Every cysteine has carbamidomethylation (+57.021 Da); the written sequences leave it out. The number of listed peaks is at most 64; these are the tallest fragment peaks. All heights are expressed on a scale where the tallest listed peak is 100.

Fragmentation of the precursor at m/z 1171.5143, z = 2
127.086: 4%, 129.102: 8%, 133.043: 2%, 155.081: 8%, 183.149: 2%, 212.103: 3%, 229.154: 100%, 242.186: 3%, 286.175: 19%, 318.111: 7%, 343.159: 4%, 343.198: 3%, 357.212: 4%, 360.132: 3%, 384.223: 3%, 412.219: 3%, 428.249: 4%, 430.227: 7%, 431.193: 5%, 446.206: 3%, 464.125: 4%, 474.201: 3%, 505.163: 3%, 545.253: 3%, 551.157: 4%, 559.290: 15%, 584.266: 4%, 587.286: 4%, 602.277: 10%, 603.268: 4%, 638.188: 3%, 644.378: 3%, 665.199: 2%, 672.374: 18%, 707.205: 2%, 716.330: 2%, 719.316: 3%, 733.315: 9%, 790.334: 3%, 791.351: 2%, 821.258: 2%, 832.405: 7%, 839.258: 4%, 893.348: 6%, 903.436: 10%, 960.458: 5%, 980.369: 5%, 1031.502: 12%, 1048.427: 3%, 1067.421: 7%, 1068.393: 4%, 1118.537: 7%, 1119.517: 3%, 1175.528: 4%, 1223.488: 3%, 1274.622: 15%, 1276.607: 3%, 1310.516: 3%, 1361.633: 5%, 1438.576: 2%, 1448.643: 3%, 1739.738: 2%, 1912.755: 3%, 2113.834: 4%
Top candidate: ITDVMICAGASGVSSCMGDSGGPL
Estimated confidence: confident
Mods: only the fixed ones
Cleavages seen: 13 of 23
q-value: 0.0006
Measured neutral mass: 2341.014 Da
Identified fragments:
int. GP-CO	127.086
imm C(cam)	133.043
int. GP	155.081
int. GGP	212.103
y_2	229.154
y_3	286.175
y_4	343.198
int. CAGA	360.132
y_5-H2O	412.219
y_5	430.227
int. CMGD	464.125
y_6	545.253
y_7-H2O	584.266
y_7	602.277
y_8	733.315
y_9	893.348
y_10	980.369
y_11	1067.421
b_11	1119.517
y_13	1223.488
y_14	1310.516
y_16	1438.576
b_19	1912.755
b_22	2113.834

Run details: Taxonomy: Homo sapiens. Recorded for this sample: material: prefrontal cortex, sarkosyl-insoluble filament extract; clinical group: FTLD-TDP type C; extract: sarkosyl-insoluble, chymotrypsin digest; fraction: 4. The protease here was chymotrypsin. Instrument: Q Exactive Plus; fragmentation: HCD.